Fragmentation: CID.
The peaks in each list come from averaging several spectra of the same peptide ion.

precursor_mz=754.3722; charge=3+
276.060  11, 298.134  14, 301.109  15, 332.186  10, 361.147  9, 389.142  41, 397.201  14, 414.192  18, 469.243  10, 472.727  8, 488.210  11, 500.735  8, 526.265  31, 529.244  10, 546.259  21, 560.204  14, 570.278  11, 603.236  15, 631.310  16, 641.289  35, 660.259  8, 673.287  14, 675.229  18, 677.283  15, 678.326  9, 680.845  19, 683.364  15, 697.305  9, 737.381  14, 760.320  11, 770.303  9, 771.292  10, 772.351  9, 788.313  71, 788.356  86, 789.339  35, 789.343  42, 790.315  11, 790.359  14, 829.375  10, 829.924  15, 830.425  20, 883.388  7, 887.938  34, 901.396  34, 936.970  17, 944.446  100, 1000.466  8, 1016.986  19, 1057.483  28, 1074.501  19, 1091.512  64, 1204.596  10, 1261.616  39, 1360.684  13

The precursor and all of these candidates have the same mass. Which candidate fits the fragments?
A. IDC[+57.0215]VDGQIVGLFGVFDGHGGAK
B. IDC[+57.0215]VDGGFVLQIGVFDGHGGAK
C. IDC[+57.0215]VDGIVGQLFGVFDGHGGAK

Option A. Matched b and y ions per candidate: 27 for A, 16 for B and 19 for C.

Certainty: 99%
Fragment annotation:
332.186 y4
469.243 y5 +H
526.265 y6 +G
641.289 y7 +D
788.356 y8 +F
944.446 y10 +GV
472.727 y10^2
1091.512 y11 +F
546.259 y11^2
1204.596 y12 +L
1261.616 y13 +G
631.310 y13^2
1360.684 y14 +V
680.845 y14^2
737.381 y15^2 +I
829.924 y17^2 +GQ
936.970 y19^2 +VD
1016.986 y20^2 +C[+57.0215]
678.326 y20^3
1074.501 y21^2 +D
389.142 b3 +IDC[+57.0215]
488.210 b4 +V
603.236 b5 +D
660.259 b6 +G
788.313 b7 +Q
901.396 b8 +I
1000.466 b9 +V
1057.483 b10 +G
770.303 b7-18
771.292 b7-17
883.388 b8-18
361.147 a3
760.320 a7
276.060 internal-DC[+57.0215]
301.109 internal-DGQ
414.192 internal-DGQI
830.425 y17^2 13C